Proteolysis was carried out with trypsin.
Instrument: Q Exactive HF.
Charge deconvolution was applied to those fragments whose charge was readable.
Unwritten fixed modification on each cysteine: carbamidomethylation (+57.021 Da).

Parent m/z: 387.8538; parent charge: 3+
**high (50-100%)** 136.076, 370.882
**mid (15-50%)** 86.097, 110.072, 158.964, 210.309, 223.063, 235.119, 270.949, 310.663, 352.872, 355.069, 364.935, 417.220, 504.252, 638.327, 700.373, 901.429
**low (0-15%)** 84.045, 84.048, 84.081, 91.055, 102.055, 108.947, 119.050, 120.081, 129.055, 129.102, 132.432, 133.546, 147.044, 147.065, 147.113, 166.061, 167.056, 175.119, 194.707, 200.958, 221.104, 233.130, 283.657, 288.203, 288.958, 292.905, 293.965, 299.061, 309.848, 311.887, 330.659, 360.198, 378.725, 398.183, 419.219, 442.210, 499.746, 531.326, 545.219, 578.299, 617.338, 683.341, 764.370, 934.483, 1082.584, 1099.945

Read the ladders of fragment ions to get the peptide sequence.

The 3+ precursor ion, m/z 387.8538, has neutral mass 1160.540 Da.

Start at 19.018 (water plus a proton) and follow the y series from the C-terminus:
y1 175.119: +156.101 = R
y3 360.198: +185.079 = tentatively A + N, or G + Q, order unknown
y4 417.220: +57.022 = G
y5 504.252: +87.032 = S
y6 617.338: +113.086 = L/I
y7 764.370: +147.032 = M(+15.99)
y8 901.429: +137.059 = H
From the last y ion up to MH+: 260.12 = tentatively L/I + M(+15.99), or P + Y, order unknown

b-ion ladder, read starting at the N-terminus, from a single proton (1.007):
b 398.183: +397.176 = a stretch of undetermined residues
b 545.219: +147.036 = M(+15.99)

These singly charged ions give only part of the sequence: (260.12 Da)HM(+15.99)LSG(185.079 Da)R. Read L as L or I.

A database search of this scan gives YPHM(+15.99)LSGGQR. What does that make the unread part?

260.12 Da is YP, whose residues add up to 260.116.
185.079 Da is GQ, whose residues add up to 185.080.
The whole peptide comes to 1160.540 Da, against 1160.540 measured.

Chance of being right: 0.99
Peak assignments:
84.05  Imm-Q-NH3
86.10  Imm-L/I
110.07  Imm-H
136.08  Imm-Y
175.12  y1
233.13  a2
360.20  y3
398.18  b3
417.22  y4
442.21  y8-H2O^2
499.75  y9^2
504.25  y5
545.22  b4
617.34  y6
700.37  y7-CH4SO
764.37  y7
901.43  y8
934.48  y9-CH4SO